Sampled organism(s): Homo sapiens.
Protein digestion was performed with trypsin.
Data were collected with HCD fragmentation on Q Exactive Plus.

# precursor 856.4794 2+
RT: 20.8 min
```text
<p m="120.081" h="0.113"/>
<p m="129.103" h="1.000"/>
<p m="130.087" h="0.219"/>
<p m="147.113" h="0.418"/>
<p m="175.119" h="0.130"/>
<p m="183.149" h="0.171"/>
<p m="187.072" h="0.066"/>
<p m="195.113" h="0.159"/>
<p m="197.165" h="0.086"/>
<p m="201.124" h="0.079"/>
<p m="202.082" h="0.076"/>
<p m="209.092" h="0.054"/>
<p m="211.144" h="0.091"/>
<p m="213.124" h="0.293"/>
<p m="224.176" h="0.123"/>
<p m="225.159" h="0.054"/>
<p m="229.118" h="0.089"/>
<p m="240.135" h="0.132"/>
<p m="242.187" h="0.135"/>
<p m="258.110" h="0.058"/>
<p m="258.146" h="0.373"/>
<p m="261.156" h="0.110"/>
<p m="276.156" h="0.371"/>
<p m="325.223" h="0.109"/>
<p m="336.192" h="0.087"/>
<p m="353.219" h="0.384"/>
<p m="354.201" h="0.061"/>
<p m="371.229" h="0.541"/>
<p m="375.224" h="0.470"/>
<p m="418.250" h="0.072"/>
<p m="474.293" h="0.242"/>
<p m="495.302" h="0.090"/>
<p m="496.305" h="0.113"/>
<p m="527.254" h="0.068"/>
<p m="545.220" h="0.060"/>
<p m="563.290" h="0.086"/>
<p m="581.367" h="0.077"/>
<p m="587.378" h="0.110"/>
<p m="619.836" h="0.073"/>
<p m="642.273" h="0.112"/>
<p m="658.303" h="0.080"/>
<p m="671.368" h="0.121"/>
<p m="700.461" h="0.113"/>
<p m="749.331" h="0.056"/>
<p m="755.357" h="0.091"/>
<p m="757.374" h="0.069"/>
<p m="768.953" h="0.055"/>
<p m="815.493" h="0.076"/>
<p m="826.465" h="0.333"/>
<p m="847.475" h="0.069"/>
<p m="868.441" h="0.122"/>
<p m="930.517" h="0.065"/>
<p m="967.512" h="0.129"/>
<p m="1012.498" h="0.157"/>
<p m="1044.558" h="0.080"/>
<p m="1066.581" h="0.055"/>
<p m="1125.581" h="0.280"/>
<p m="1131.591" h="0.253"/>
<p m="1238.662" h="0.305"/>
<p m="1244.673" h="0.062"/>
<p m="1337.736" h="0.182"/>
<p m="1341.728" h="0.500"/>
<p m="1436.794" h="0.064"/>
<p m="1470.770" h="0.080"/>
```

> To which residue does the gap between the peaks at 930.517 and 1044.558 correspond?
Difference 114.041, in line with asparagine (N) (residue mass 114.043).

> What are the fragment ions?
y1 at 147.113, y2 at 276.156, y3 at 375.224, y4 at 474.293, y5 at 587.378, y6 at 700.461, y7 at 815.493, y8 at 930.517, y9 at 1044.558, y10 at 1131.591, y11 at 1244.673, y12 at 1341.728, y12^2 at 671.368, y13 at 1470.770, b2 at 242.187, b3 at 371.229, b5 at 581.367, b9 at 1012.498, b10 at 1125.581, b10^2 at 563.290, b11 at 1238.662, b11^2 at 619.836, b12 at 1337.736, b13 at 1436.794, y1-18 at 129.103, y1-17 at 130.087, y2-18 at 258.146, b2-18 at 224.176, b2-17 at 225.159, b3-18 at 353.219, b3-17 at 354.201, precursor-18^2 at 847.475, int PI-28 at 183.149, int IS at 201.124, int SN at 202.082, int PI at 211.144, int DL at 229.118, int PISNDD at 642.273

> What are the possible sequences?
KLEPISNDDLLVVEK (firm)

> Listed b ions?
b2, b3, b5, b9, b10, b11, b12 and b13.

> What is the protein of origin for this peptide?
Myoferlin (MYOF, Q9NZM1), residues 553 to 567.

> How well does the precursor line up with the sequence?
Compared with the calculated m/z (856.4775), the error amounts to +2.3 ppm.

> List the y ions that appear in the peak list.
y1, y2, y3, y4, y5, y6, y7, y8, y9, y10, y11, y12 and y13.